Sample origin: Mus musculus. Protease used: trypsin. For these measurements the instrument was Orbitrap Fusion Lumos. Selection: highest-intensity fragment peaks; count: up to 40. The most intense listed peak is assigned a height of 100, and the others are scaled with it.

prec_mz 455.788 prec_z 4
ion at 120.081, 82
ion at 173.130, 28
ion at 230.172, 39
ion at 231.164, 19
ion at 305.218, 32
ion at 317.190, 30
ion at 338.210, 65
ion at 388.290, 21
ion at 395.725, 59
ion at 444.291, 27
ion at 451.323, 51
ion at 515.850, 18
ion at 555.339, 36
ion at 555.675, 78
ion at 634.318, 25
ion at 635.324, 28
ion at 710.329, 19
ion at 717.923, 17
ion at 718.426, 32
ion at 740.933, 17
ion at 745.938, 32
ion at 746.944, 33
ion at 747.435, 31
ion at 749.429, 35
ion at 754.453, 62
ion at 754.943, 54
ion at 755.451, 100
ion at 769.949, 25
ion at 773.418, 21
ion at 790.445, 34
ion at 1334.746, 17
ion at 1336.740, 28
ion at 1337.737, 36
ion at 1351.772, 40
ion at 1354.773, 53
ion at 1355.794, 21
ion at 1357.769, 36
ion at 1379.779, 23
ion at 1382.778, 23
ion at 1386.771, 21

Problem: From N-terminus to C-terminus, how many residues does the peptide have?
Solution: Its length is 7 residues.

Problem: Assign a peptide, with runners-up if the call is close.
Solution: (tmtpro)-RVDDFK(tmtpro)K(tmtpro)
Conf.: 99%

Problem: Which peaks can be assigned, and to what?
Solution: 451.32 (y1) | 515.85 (y3++) | 231.16 (b1++) | 338.21 (b3++) | 790.45 (b4) | 395.73 (b4++) | 773.42 (b4-NH3) | 120.08 (F immonium) | 305.22 (tag ion)

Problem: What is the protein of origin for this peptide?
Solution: Caveolae-associated protein 1 (Cavin1, O54724), residues 230 to 236.

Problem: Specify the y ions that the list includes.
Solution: y1 and y3.

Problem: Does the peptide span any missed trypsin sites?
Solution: Number missed: 2, directly after R1 and K6.

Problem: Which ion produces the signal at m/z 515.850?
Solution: The ion at m/z 515.850 is y3++, corresponding to the last 3 residues (FKK), charge 2+.